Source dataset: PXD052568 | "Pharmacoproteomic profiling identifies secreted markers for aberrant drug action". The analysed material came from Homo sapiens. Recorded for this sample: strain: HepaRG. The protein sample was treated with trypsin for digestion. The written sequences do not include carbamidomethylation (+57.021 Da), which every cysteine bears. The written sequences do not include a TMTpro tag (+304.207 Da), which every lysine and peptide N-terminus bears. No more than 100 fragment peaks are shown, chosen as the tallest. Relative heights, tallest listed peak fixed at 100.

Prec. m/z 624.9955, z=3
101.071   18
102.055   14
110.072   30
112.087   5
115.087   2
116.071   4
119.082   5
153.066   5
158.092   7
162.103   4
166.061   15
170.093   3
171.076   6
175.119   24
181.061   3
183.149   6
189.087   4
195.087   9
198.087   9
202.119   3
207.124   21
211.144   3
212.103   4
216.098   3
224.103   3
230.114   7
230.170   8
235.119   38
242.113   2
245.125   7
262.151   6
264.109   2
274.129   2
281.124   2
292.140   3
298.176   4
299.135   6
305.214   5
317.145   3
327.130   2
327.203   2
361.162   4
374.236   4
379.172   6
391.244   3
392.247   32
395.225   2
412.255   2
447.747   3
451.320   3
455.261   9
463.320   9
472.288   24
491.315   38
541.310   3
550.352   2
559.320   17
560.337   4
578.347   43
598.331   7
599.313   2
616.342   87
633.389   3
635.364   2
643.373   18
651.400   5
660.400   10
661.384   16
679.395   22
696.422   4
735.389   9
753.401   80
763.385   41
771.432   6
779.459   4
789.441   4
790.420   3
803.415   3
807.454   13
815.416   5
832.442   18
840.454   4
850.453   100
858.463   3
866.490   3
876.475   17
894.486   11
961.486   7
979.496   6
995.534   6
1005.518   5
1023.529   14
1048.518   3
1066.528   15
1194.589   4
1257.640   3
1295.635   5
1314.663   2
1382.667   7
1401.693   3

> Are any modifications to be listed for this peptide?
No reportable modification.

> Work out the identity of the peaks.
175.119 → y1 +R
262.151 → y2 +S
472.288 → y4 +PI
559.320 → y5 +S
616.342 → y6 +G
753.401 → y7 +H
850.453 → y8 +P
979.496 → y9 +E
1066.528 → y10 +S
1194.589 → y11 +Q
1295.635 → y12 +T
1382.667 → y13 +S
392.247 → b1 +S
491.315 → b2 +V
578.347 → b3 +S
679.395 → b4 +T
807.454 → b5 +Q
894.486 → b6 +S
1023.529 → b7 +E
1257.640 → b9 +PH
1314.663 → b10 +G
1401.693 → b11 +S
158.092 → y1-NH3
245.125 → y2-NH3
455.261 → y4-NH3
541.310 → y5-H2O
598.331 → y6-H2O
599.313 → y6-NH3
735.389 → y7-H2O
832.442 → y8-H2O
961.486 → y9-H2O
1048.518 → y10-H2O
560.337 → b3-H2O
661.384 → b4-H2O
789.441 → b5-H2O
790.420 → b5-NH3
876.475 → b6-H2O
1005.518 → b7-H2O
463.320 → a2
550.352 → a3
651.400 → a4
779.459 → a5
866.490 → a6
995.534 → a7
171.076 → internal ST-H2O
183.149 → internal PI-CO
189.087 → internal ST
195.087 → internal HG
198.087 → internal QS-H2O
202.119 → internal TQ-CO
207.124 → internal PH-CO
211.144 → internal PI
212.103 → internal TQ-H2O
216.098 → internal QS
224.103 → internal GSP-H2O
230.114 → internal TQ
235.119 → internal PH
242.113 → internal GSP
292.140 → internal PHG
298.176 → internal SPI
299.135 → internal STQ-H2O
317.145 → internal STQ
379.172 → internal PHGS
101.071 → imm. Q
102.055 → imm. E
110.072 → imm. H
112.087 → imm. R-NH3
305.214 → tag ion

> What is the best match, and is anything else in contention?
SVSTQSEPHGSPISR (secure, 99%)

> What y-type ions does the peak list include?
y1, y2, y4, y5, y6, y7, y8, y9, y10, y11, y12 and y13.

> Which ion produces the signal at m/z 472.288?
The peak at m/z 472.288 is y4: the last 4 residues (PISR), charge 1+.